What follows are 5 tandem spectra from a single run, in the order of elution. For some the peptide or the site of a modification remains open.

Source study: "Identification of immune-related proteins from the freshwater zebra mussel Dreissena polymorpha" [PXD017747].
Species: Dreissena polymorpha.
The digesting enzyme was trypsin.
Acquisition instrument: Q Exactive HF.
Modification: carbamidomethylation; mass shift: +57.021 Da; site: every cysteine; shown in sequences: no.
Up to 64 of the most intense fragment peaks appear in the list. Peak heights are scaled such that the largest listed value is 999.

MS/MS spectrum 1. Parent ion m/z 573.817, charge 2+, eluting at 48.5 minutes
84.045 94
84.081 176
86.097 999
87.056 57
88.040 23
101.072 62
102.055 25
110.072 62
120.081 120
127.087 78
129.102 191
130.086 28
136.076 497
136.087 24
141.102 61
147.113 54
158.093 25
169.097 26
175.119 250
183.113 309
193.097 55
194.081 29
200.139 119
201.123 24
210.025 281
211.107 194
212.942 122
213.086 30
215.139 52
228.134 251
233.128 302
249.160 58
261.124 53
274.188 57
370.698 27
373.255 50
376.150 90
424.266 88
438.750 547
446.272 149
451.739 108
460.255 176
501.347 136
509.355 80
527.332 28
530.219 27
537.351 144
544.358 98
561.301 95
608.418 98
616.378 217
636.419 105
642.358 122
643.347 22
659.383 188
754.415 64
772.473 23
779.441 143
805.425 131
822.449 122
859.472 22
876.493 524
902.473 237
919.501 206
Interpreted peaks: L/I immonium at 86.10; N immonium at 87.06; D immonium at 88.04; Y immonium at 136.08; y1-NH3 at 158.09; y1 at 175.12; a2 at 200.14; b2-NH3 at 211.11; b2 at 228.13; int. PY-CO at 233.13; int. PY at 261.12; y2 at 274.19; y3 at 373.26; int. PYD at 376.15; y7-NH3^2 at 451.74; y7^2 at 460.26; y4-NH3 at 527.33; y4 at 544.36; y5-NH3 at 642.36; y5 at 659.38; y6-NH3 at 805.43; y6 at 822.45; y7-NH3 at 902.47; y7 at 919.50
Interpretation: LNPYDK(carb)VVR - very likely, 90%
Elemental formula: C51H83N15O15
Organism: Dreissena polymorpha
Observed mass: 1145.619 Da
Order taken from the database: L1-N2

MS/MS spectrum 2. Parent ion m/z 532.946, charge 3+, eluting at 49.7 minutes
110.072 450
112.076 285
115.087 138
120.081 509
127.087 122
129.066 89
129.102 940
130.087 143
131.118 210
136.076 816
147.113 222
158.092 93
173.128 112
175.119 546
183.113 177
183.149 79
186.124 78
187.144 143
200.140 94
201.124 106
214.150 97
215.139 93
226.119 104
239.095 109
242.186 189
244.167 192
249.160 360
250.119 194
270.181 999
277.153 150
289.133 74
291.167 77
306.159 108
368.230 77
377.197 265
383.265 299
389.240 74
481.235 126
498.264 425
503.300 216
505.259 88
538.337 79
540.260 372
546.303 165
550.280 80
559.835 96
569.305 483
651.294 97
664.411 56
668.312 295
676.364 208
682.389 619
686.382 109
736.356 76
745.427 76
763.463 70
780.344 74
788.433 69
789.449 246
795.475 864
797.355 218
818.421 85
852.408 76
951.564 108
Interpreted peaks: a2 at 115.09; Y immonium at 136.08; y1-NH3 at 158.09; y1 at 175.12; y2-NH3 at 289.13; y2 at 306.16; y3 at 377.20; y4 at 540.26; y5-NH3 at 651.29; y5 at 668.31; b7 at 686.38; y6-NH3 at 780.34; y6 at 797.36
Interpretation: AANKISTLEQYAMR via the M+1 peak - near certain, 99%
Elemental formula: C68H114N20O22S
Organism: Dreissena polymorpha
Observed mass: 1595.816 Da (M+1 peak)
Order taken from the database: A1-T7

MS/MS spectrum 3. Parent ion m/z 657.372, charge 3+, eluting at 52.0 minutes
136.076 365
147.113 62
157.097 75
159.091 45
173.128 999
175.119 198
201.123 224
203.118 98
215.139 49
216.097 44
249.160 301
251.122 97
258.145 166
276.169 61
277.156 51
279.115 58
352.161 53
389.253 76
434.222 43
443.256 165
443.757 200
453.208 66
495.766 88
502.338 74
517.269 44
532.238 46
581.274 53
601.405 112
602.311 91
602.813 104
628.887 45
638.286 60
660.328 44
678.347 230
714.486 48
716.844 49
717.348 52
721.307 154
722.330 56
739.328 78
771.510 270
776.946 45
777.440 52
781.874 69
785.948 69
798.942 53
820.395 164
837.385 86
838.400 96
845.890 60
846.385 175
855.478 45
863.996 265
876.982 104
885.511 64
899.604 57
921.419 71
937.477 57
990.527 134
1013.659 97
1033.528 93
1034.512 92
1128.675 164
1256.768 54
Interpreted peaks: no ion series assigned
Interpretation: none found
Observed mass: 1969.094 Da

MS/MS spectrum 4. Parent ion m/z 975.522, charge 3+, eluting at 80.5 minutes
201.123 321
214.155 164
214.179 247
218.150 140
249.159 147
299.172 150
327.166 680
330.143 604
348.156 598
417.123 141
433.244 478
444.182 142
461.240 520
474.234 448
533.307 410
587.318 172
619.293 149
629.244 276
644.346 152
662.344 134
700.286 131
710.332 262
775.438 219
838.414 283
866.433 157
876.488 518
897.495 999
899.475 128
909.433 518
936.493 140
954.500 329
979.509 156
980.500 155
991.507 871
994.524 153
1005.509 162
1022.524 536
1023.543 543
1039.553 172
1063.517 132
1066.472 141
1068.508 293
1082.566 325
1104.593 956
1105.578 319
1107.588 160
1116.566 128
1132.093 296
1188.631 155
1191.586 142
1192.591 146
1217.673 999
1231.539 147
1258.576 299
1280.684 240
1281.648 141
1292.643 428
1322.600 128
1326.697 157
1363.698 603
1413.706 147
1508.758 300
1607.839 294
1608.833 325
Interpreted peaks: b2 at 201.12; y2 at 218.15; y6 at 710.33; y8 at 936.49; b18^2 at 994.52; y9-H2O at 1005.51; y9 at 1023.54; y19^2 at 1082.57; b20^2 at 1107.59; y20^2 at 1132.09; y21^2 at 1188.63; y11 at 1280.68; y13 at 1508.76; y14 at 1607.84; y14 iso1 at 1608.83
Interpretation: TVPSYIVSNNQIVEVEKSLLYDDVAK via the M+1 peak - very likely, 90%
Elemental formula: C131H211N31O44
Organism: Dreissena polymorpha
Observed mass: 2923.544 Da (M+1 peak)
Order taken from the database: T1-V2, P3-Y5, S8-I12, E14-V15, E16-K17, Y21-V24, A25-K26

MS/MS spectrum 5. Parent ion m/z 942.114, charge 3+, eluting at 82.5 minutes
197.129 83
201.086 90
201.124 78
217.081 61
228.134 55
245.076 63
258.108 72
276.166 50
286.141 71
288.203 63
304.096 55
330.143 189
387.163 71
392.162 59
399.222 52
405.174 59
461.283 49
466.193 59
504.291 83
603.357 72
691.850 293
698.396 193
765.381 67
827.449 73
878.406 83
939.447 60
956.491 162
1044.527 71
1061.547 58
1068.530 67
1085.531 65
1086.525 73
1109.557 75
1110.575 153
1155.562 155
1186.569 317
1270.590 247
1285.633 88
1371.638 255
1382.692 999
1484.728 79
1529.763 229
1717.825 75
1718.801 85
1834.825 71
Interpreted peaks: int. PV at 197.13; b2 at 201.09; int. VT at 201.12; y4^2 at 276.17; int. GID at 286.14; int. DGM at 304.10; b3-H2O at 330.14; b4-H2O at 387.16; b4 at 405.17; y11^2 at 691.85; y5 at 698.40; y12^2 at 765.38; y6 at 827.45; b9 at 878.41; y7-NH3 at 939.45; y7 at 956.49; y8 at 1085.53; y8 iso1 at 1086.53; y9 at 1186.57; y10 at 1285.63; y11 at 1382.69; y12 at 1529.76; y14 at 1717.83
Interpretation: EAFGIDSTGIDGMFPVTEEEFTKFR via the M+1 peak - near certain, 99%
Elemental formula: C127H187N29O42S
Organism: Dreissena polymorpha
Observed mass: 2823.320 Da (M+1 peak)
Order taken from the database: E1-A2, F3-G4, I5-G9, I10-D11, G12-M13, T22-R25